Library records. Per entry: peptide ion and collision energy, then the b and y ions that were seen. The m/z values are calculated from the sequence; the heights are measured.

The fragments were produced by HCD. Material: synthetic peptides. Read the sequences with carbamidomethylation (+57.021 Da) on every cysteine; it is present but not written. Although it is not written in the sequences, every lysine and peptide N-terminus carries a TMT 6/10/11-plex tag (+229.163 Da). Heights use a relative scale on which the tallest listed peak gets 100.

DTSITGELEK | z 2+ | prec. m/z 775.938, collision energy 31
345.197 / 71 [b(1)]
376.276 / 88 [y(1)]
446.245 / 37 [b(2)]
505.318 / 28 [y(2)]
533.277 / 53 [b(3)]
618.402 / 57 [y(3)]
646.361 / 67 [b(4)]
747.409 / 66 [b(5)]
804.466 / 74 [y(5)]
905.514 / 100 [y(6)]
933.473 / 55 [b(7)]
1018.598 / 23 [y(7)]
1046.557 / 31 [b(8)]
1105.630 / 37 [y(8)]
1175.599 / 54 [b(9)]
1206.678 / 46 [y(9)]

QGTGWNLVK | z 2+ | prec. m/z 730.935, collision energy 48
358.229 / 100 [b(1)]
376.276 / 95 [y(1)]
415.250 / 44 [b(2)]
475.344 / 32 [y(2)]
516.298 / 33 [b(3)]
573.319 / 42 [b(4)]
588.428 / 12 [y(3)]
702.471 / 7 [y(4)]
759.399 / 18 [b(5)]
873.442 / 44 [b(6)]
888.550 / 1 [y(5)]
945.572 / 2 [y(6)]
986.526 / 5 [b(7)]
1103.641 / 1 [y(8)]

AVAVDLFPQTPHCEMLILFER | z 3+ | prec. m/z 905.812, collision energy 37
175.119 / 13 [y(1)]
226.119 / 20 [y(3)++]
301.207 / 20 [b(1)]
304.162 / 2 [y(2)]
400.276 / 18 [b(2)]
451.230 / 4 [y(3)]
471.313 / 32 [b(3)]
564.314 / 7 [y(4)]
570.381 / 15 [b(4)]
674.331 / 4 [y(10)++]
677.398 / 5 [y(5)]
685.408 / 100 [b(5)]
722.857 / 1 [y(11)++]
790.482 / 4 [y(6)]
798.492 / 44 [b(6)]
921.523 / 7 [y(7)]
945.561 / 22 [b(7)]
1050.565 / 8 [y(8)]
1210.596 / 15 [y(9)]
1347.655 / 4 [y(10)]
1444.708 / 12 [y(11)]
1545.755 / 1 [y(12)]
1770.867 / 1 [y(14)]

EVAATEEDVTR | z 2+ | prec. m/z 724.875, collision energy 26
175.119 / 16 [y(1)]
359.213 / 34 [b(1)]
375.235 / 100 [y(3)]
458.281 / 38 [b(2)]
490.262 / 23 [y(4)]
529.318 / 17 [b(3)]
600.355 / 6 [b(4)]
619.305 / 22 [y(5)]
701.403 / 8 [b(5)]
830.446 / 25 [b(6)]
849.395 / 6 [y(7)]
920.432 / 7 [y(8)]
959.488 / 20 [b(7)]
991.469 / 33 [y(9)]
1074.515 / 81 [b(8)]
1090.537 / 33 [y(10)]
1173.584 / 15 [b(9)]
1274.631 / 16 [b(10)]

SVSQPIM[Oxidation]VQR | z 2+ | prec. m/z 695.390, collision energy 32
175.119 / 50 [y(1)]
303.178 / 6 [y(2)]
317.202 / 34 [b(1)]
402.246 / 13 [y(3)]
416.271 / 30 [b(2)]
503.303 / 20 [b(3)]
631.361 / 100 [b(4)]
759.418 / 21 [y(6)]
841.498 / 46 [b(6)]
887.477 / 7 [y(7)]
974.509 / 23 [y(8)]
988.534 / 21 [b(7)]
1073.577 / 13 [y(9)]
1087.602 / 12 [b(8)]
1215.661 / 15 [b(9)]

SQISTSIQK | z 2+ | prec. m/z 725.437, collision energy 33
317.202 / 57 [b(1)]
376.276 / 80 [y(1)]
445.261 / 100 [b(2)]
504.334 / 71 [y(2)]
558.345 / 83 [b(3)]
617.418 / 29 [y(3)]
645.377 / 39 [b(4)]
704.450 / 49 [y(4)]
746.425 / 32 [b(5)]
805.498 / 36 [y(5)]
833.457 / 34 [b(6)]
892.530 / 83 [y(6)]
946.541 / 24 [b(7)]
1005.614 / 31 [y(7)]
1074.599 / 24 [b(8)]
1133.673 / 13 [y(8)]